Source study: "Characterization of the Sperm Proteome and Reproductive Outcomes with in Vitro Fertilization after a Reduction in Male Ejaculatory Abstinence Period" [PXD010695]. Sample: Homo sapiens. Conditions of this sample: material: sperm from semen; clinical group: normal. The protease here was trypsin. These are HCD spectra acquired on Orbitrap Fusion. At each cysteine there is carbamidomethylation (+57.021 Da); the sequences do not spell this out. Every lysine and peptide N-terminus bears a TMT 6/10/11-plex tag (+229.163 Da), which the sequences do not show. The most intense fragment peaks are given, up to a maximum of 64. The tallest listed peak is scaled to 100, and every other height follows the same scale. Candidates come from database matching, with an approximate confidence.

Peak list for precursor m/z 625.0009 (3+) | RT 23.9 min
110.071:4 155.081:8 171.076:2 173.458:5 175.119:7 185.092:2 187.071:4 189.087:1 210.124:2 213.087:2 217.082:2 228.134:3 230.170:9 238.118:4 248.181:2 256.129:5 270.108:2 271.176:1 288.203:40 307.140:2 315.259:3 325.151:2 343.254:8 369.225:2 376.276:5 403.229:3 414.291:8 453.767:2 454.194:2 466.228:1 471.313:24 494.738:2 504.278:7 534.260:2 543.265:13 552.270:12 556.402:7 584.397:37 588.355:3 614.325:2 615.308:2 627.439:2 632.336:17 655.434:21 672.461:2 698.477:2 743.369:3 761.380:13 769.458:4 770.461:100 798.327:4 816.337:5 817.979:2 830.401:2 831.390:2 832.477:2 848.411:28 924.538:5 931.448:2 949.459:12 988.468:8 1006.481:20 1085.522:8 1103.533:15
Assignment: LAGLADPGTSEQTDLR
Posterior probability: 99%
Molecular formula: C76[13C]4H134N21[15N]O29
Precursor mass error: +0.9 ppm
Bond coverage: 15 of 15
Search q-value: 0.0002
Protein match: Testis-specific expressed protein 55 (TEX55, Q96M34)
Taxon: Homo sapiens
Observed mass: 1871.981 Da
What each peak is:
| m/z | ion |
|---|---|
| 770.46 | b6+ |
| 288.20 | y2+ |
| 584.40 | b4+ |
| 848.41 | y7+ |
| 471.31 | b3+ |
| 655.43 | b5+ |
| 1006.48 | y9+ |
| 632.34 | y5+ |
| 1103.53 | y10+ |
| 761.38 | y6+ |
| 543.27 | y10-H2O++ |
| 552.27 | y10++ |
| 949.46 | y8+ |
| 230.17 | intact tag |
| 1085.52 | y10-H2O+ |
| 988.47 | y9-H2O+ |
| 155.08 | PG internal |
| 414.29 | b2+ |
| 343.25 | b1+ |
| 504.28 | y4+ |
| 175.12 | y1+ |
| 556.40 | a4+ |
| 256.13 | PGT internal |
| 924.54 | b8+ |
| 187.07 | AD internal |
| 238.12 | PGT-H2O internal |
| 315.26 | a1+ |
| 743.37 | y6-H2O+ |
| 403.23 | y3+ |
| 171.08 | TS-H2O internal |
| 615.31 | y5-NH3+ |
| 213.09 | DP internal |
| 830.40 | y7-H2O+ |
| 614.33 | y5-H2O+ |
| 270.11 | DPG internal |
| 494.74 | y9-H2O++ |
| 627.44 | a5+ |
| 217.08 | SE internal |
| 931.45 | y8-H2O+ |
| 185.09 | DP-CO internal |
| 831.39 | y7-NH3+ |
| 189.09 | TS internal |
| 271.18 | y2-NH3+ |
| 466.23 | y8-H2O++ |